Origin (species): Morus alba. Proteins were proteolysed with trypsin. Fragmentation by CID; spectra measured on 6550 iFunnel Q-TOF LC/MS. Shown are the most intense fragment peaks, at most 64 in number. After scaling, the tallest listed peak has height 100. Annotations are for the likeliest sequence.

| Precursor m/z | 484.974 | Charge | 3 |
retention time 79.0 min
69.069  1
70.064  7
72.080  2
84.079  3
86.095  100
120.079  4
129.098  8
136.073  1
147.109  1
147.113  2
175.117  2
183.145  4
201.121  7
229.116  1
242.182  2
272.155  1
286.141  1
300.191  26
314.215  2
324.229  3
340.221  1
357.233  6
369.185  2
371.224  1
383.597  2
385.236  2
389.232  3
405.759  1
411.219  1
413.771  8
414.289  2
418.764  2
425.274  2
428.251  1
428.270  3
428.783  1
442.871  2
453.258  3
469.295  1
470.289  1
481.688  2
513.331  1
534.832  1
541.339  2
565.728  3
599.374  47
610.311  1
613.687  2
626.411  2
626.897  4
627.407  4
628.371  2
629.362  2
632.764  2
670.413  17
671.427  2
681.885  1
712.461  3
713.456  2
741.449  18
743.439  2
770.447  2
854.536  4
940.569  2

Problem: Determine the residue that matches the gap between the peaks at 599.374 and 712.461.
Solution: Gap of 113.087 observed, consistent with residue mass 113.084 for leucine or isoleucine (L/I).

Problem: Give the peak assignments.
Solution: 86.10 imm L/I; 599.37 y5; 300.19 y5++; 741.45 b7; 670.41 y12++; 201.12 b2; 70.06 imm P; 854.54 b8; 626.90 y11++; 84.08 imm K-NH3; 712.46 y6; 324.23 int IIP; 389.23 y3; 147.11 y1; 418.76 b8-H2O++; 713.46 a7; 940.57 y8; 628.37 b6; 371.22 b7++; 513.33 b5; 534.83 y9++; 428.25 int AIKD; 229.12 int DI

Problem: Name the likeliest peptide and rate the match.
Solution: ISAIKDIIPLLEK
Est. probability: 0.99
Next best: none

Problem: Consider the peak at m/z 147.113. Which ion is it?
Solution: The peak at m/z 147.113 is assigned to y1, which represents the last residue (K), charge 1+.

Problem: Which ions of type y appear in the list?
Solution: y1, y3, y5, y6, y8, y9, y11 and y12.